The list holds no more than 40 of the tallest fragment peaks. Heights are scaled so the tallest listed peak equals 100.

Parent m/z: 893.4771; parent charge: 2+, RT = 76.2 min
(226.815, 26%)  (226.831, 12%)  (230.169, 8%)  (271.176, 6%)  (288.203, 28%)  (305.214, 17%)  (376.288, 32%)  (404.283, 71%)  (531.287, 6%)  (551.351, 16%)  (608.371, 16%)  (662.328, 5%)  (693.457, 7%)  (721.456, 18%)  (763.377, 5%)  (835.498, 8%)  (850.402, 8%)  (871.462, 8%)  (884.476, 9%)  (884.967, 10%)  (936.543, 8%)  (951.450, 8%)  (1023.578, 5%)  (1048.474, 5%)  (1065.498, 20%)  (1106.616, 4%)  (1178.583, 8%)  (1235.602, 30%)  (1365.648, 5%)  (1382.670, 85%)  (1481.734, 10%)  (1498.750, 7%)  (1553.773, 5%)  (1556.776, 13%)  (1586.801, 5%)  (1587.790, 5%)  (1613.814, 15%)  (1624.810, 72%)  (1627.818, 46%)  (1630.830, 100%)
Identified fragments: 271.176 is y2-NH3, 288.203 is y2, 305.214 is whole tag, 376.288 is a1, 404.283 is b1, 531.287 is y5, 551.351 is b2, 608.371 is b3, 662.328 is y6, 693.457 is a4, 721.456 is b4, 763.377 is y7, 835.498 is b5, 850.402 is y8, 884.476 is parent-H2O²⁺, 884.967 is parent-NH3²⁺, 936.543 is b6, 951.450 is y9, 1023.578 is b7, 1048.474 is y10-NH3, 1065.498 is y10, 1106.616 is b8-H2O, 1178.583 is y11, 1235.602 is y12, 1365.648 is y13-NH3, 1382.670 is y13, 1481.734 is b12-NH3, 1498.750 is b12
Suggested sequence: [TMTpro]-VFGINTSTMGGELR (confidence 0.99)
Modified residues: a TMTpro tag on the N-terminus; Molecular formula: C71[13C]7H129N19[15N]2O24S; Theoretical neutral mass: 1784.9416 Da; Mass error: -1.1 ppm; Matched intensity: 59%; Cleavages seen: 10 of 13

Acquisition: The sample is from Bdellovibrio bacteriovorus HD100. The sample: strain: HD100 and K-12 MG1655; material: cell pellet; genotype: wild type; medium: Ca/HEPES buffer. Proteolysis was carried out with trypsin. For these measurements the instrument was Orbitrap Fusion Lumos.